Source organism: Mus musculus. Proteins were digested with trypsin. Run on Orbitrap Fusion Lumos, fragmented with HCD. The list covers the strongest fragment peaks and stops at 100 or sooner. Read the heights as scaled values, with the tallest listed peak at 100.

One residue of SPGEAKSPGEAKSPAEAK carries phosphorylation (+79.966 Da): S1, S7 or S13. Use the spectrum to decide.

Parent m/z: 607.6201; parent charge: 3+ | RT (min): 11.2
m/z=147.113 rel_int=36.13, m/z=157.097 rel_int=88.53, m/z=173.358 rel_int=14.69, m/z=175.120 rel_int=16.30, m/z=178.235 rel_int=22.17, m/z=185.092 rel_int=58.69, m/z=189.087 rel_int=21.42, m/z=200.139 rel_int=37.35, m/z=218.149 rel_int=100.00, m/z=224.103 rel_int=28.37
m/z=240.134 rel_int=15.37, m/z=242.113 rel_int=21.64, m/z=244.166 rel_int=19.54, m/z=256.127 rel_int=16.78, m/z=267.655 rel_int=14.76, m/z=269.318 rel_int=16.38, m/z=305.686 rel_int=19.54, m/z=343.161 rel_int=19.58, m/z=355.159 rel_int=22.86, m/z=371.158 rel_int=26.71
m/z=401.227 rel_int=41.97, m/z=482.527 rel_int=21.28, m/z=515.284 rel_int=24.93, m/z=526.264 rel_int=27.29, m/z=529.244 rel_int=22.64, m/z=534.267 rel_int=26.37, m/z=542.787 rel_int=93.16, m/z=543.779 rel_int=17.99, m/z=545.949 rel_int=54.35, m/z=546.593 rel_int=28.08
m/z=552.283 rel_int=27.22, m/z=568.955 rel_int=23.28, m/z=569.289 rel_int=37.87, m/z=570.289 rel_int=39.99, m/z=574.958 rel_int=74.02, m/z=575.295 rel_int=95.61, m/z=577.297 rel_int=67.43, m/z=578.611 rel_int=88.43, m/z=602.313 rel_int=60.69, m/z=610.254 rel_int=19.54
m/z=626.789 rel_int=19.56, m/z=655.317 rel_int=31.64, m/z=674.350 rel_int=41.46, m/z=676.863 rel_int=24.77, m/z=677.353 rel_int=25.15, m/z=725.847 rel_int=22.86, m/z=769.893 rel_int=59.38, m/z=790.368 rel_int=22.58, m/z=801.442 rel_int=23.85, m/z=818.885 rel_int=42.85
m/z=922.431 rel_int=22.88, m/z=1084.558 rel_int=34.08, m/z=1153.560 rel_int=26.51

The assignment to S7 agrees with b2 at 185.092, b6 at 570.289 and y16(2+) at 818.885, while the assignment to S1 does not. What is seen for y8(2+) at 401.227, y11(2+) at 542.787 and y6 at 602.313 fits S7 and does not fit S13. The modification sits at S7, so the peptide is SPGEAKS(ph)PGEAKSPAEAK.

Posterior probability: 99%
Fragment matches: 147.113 y1; 218.149 y2; 515.284 y5; 602.313 y6; 801.442 y8; 401.227 y8(2+); 1084.558 y11; 542.787 y11(2+); 725.847 y14(2+); 790.368 y15(2+); 818.885 y16(2+); 578.611 y17(3+); 185.092 b2; 242.113 b3; 371.158 b4; 570.289 b6; 200.139 y2-H2O; 534.267 y11-NH3(2+); 577.297 y12-H3PO4(2+); 676.863 y14-H3PO4(2+); 769.893 y16-H3PO4(2+); 224.103 b3-H2O; 552.283 b6-H2O; 922.431 b10-H3PO4; 157.097 a2; 343.161 a4; 574.958 precursor-H3PO4(3+); 256.127 int. SPA; 355.159 int. PGEA; 575.295 precursor-H3PO4(3+)+i